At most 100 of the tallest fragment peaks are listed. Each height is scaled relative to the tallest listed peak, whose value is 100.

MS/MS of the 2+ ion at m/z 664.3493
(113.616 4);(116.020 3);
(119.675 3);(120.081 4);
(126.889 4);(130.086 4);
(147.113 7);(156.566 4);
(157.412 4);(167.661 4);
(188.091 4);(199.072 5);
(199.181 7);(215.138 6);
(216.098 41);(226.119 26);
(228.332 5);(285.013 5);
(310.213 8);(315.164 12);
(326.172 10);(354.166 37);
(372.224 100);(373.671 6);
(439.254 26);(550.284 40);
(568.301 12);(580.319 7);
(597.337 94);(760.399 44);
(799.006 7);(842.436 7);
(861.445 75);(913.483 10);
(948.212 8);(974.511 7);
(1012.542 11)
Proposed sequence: [Gln->pyro-Glu]-QELITYPQPQK, probability 0.99
Chemical formula: C61H94N14O19; Mass error: +1.6 ppm; Bonds covered: 6 of 10; Species: Homo sapiens; Precursor neutral mass: 1326.684 Da
Peaks accounted for:
- 130.086: y1-NH3
- 147.113: y1
- 215.138: internal-IT
- 226.119: internal-PQ
- 326.172: a3
- 354.166: b3
- 372.224: y3
- 550.284: b5-H2O
- 568.301: b5
- 597.337: y5
- 760.399: y6
- 861.445: y7

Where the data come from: The sample was sourced from Homo sapiens. The sample was digested using trypsin. The data were collected using HCD fragmentation.